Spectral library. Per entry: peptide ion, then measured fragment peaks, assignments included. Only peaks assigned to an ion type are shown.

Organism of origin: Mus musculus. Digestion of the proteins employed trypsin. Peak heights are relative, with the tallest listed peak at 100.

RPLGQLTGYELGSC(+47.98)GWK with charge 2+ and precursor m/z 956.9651
129.102 22 y1-H2O
130.086 24 y1-NH3
136.076 5 Imm-Y
147.113 51 y1
159.091 12 Imm-W
216.113 4 GW-CO internal
242.148 3 QL internal
244.107 5 GW internal
254.161 14 b2
315.180 4 y2-H2O
316.164 6 y2-NH3
333.191 42 y2
349.233 6 b3-H2O
367.244 11 b3
390.213 100 y3
424.267 5 b4
524.333 3 a5
541.208 26 y4
552.323 10 b5
628.237 7 y5
637.417 14 a6
665.406 16 b6
667.247 5 y6-H2O
685.259 32 y6
738.458 4 a7
748.448 3 b7-H2O
766.453 14 b7
798.344 29 y7
823.478 11 b8
909.384 4 y8-H2O
948.453 3 precursor-NH3²⁺
986.541 16 b9
1087.586 13 a10
1098.554 5 b10-NH3
1115.585 48 b10
1147.459 4 y10
1228.675 21 b11
1248.517 3 y11
1344.731 4 a13
1354.710 4 b13-H2O
1372.723 7 b13
How sure: fairly high, 90%

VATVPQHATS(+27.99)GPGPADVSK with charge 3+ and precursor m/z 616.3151
101.071 9 Imm-Q
110.071 38 Imm-H
129.102 80 y1-H2O
130.086 12 y1-NH3
143.118 77 a2
147.113 31 y1
169.096 7 PA internal
171.113 69 b2
173.092 7 AT internal
173.128 42 TV-CO internal
183.112 8 TV-H2O internal
198.123 8 PQ-CO internal
201.123 16 TV internal
209.102 10 HA internal
216.134 9 y2-H2O
226.118 31 PQ internal
234.144 37 y2
254.150 59 b3-H2O
272.160 32 b3
284.123 10 PAD internal
308.666 8 y6²⁺
333.214 20 y3
353.217 16 b4-H2O
363.177 18 PQH internal
385.706 8 y8²⁺
434.213 11 PQHA internal
448.235 14 y4
535.264 5 PQHAT internal
626.301 40 y13²⁺
673.342 9 y7
681.325 9 y14-H2O²⁺
729.852 14 y15-H2O²⁺
738.856 100 y15²⁺
770.404 18 y8
788.385 6 y16²⁺
827.422 12 y9
838.914 8 y17²⁺
865.931 6 y18-NH3²⁺
924.441 10 y10-H2O
942.445 9 y10
1043.495 34 y11
1114.536 31 y12
1251.588 27 y13
1476.692 8 y15
How sure: fairly high, 90%

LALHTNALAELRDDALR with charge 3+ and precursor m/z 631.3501
102.055 6 Imm-E
110.072 50 Imm-H
157.133 17 a2
158.092 4 y1-NH3
175.119 26 y1
185.128 24 b2
271.177 4 y2-NH3
288.202 5 y2
322.187 4 ALH internal
359.240 19 y3
407.276 7 a4
429.743 27 y7²⁺
435.273 6 b4
474.266 9 y4
532.281 47 y14³⁺
569.974 8 y15³⁺
589.296 6 y5
593.657 10 y16³⁺
621.839 9 y11²⁺
625.348 11 precursor-H2O³⁺
670.351 4 y12-NH3²⁺
678.863 29 y12²⁺
720.384 7 y13-H2O²⁺
729.388 100 y13²⁺
767.398 5 b14²⁺
788.904 8 y14-H2O²⁺
797.918 46 y14²⁺
802.919 4 b15²⁺
841.456 4 y7-NH3
845.952 4 y15-NH3²⁺
854.456 14 y15²⁺
1041.530 5 y9-NH3
How sure: high, 99%